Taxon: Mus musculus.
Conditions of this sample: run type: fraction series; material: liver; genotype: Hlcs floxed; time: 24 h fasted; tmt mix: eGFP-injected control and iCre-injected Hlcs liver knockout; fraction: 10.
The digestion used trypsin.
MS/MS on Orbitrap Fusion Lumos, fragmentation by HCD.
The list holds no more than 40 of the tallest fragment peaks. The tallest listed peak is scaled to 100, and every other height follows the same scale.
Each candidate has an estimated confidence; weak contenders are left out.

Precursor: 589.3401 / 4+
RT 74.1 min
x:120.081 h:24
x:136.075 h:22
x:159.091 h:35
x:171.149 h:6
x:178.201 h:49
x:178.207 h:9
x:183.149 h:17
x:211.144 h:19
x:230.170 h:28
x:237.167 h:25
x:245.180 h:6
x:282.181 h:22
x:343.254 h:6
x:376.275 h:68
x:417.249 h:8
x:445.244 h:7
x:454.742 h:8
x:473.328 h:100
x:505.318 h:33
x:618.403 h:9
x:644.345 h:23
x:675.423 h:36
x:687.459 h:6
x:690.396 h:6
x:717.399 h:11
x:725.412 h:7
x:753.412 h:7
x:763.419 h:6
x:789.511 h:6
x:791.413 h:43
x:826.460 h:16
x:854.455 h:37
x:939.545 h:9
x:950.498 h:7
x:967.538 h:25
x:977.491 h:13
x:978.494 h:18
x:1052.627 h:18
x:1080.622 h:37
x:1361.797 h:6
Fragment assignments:
376.275: y1
473.328: y2
237.167: y2(2+)
717.399: y4
725.412: b6
854.455: b7
967.538: b8
1080.622: b9
1361.797: b12
826.460: a7
939.545: a8
1052.627: a9
183.149: internal PL-CO
211.144: internal PL
282.181: internal PLA
445.244: internal PLAY
136.075: immonium Y
230.170: cleaved tag
Possible sequences:
  MLRPLNELLPLAYIEDPK[+229.1629]	90%
Bond coverage: 8 of 17
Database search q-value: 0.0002
Source protein: Murinoglobulin-1 (Mug1, P28665)
Order not shown by the fragments: M1-N6, P10-A12, Y13-I14, E15-D16